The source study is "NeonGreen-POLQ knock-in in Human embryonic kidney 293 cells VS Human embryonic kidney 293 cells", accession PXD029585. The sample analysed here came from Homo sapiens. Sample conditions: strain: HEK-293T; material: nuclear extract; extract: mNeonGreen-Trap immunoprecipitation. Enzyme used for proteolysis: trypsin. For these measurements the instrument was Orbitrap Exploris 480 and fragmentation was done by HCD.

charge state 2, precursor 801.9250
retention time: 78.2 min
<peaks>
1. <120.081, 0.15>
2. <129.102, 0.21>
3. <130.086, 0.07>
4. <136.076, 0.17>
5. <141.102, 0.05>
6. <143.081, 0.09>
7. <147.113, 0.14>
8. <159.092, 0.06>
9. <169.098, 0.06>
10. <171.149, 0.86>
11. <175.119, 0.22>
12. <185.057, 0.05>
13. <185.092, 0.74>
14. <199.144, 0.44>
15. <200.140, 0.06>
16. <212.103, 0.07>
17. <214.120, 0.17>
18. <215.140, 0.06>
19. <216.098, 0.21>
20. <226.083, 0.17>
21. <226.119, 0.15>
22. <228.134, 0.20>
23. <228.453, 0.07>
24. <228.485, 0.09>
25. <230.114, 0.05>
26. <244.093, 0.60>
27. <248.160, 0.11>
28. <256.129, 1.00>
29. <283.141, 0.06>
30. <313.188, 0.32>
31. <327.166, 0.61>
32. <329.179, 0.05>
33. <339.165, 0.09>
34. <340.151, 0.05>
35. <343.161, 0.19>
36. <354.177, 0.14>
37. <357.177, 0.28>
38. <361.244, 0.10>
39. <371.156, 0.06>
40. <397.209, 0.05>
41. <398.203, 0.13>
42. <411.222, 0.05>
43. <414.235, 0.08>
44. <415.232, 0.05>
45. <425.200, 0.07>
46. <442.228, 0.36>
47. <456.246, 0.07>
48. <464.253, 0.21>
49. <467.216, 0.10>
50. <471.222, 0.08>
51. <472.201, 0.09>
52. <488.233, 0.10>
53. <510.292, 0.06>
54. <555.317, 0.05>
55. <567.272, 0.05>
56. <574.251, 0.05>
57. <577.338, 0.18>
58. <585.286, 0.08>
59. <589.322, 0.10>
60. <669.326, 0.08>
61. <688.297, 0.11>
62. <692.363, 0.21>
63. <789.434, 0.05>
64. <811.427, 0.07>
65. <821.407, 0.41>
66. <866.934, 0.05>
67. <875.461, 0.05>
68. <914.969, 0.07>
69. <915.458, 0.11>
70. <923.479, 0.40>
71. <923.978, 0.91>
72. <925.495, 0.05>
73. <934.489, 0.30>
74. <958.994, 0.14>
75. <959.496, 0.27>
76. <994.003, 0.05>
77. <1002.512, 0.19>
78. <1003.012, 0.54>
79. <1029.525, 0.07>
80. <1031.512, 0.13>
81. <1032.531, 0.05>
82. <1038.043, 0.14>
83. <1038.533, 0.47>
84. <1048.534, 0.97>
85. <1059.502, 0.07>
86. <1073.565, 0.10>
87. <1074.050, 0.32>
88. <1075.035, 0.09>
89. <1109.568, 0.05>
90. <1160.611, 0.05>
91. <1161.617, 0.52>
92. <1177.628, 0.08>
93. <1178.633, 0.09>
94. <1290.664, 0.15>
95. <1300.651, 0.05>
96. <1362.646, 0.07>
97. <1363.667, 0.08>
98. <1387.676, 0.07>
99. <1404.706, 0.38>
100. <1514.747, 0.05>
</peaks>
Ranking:
1) VVNEINIEDLCLTK, very high, 99%
Modified residues: none; Elemental formula: C69H119N17O24S; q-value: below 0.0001; Source protein: CDGSH iron-sulfur domain-containing protein 2 (CISD2, Q8N5K1); Location: 82-95; Taxon: Homo sapiens; Precursor neutral mass: 1601.835 Da; Order not fixed by the main ion series: none
Matched peaks: y9 (1048.534) | a2 (171.149) | y10 (1161.617) | b2 (199.144) | y7 (821.407) | y12 (1404.706) | b4 (442.228) | b3 (313.188) | y8 (934.489) | internal NEI (357.177) | y4 (464.253) | y6 (692.363) | y1-H2O (129.102) | internal VNE (343.161) | y5 (577.338) | y11 (1290.664) | y1 (147.113) | y9-NH3 (1031.512) | y2 (248.160) | y3 (361.244) | internal NEI-H2O (339.165) | internal NIED (472.201) | a4 (414.235) | internal NEIN (471.222) | y12-NH3 (1387.676) | internal VNEI (456.246) | b4-NH3 (425.200) | y1-NH3 (130.086) | b5 (555.317)